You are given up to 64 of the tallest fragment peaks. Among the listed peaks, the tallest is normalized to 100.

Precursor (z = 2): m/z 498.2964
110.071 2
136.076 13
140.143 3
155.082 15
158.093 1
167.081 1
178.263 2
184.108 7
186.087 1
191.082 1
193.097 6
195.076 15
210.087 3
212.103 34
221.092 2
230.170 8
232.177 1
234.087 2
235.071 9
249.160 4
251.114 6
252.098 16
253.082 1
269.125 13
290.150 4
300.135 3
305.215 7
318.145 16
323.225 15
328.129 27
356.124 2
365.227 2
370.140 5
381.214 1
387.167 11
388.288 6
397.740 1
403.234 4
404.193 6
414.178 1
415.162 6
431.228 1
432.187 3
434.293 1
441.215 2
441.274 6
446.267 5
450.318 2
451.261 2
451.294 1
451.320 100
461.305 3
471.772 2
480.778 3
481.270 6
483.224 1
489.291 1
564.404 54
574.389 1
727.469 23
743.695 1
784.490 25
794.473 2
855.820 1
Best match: GPGYGIK[+304.2071]
Probability correct: 45%
Close rivals: GPGGYIK[+304.2071] (prob. 35%)
The peaks leave doubt about the order of one residue pair.
Assignments for the first candidate:
  136.076 imm. Y
  155.082 b2
  184.108 a3
  193.097 int. GY-CO
  212.103 b3
  221.092 int. GY
  305.215 intact tag
  318.145 int. PGY
  404.193 a5
  414.178 b5-H2O
  432.187 b5
  434.293 y1-NH3
  451.320 y1
  489.291 prec-H2O(2+)
  564.404 y2
  784.490 y4

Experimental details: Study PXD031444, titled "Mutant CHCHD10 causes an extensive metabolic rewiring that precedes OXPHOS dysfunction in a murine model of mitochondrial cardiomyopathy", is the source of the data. Source organism: Mus musculus. Conditions of this sample: material: heart. Protease used: trypsin. Setup: Orbitrap Fusion Lumos, HCD.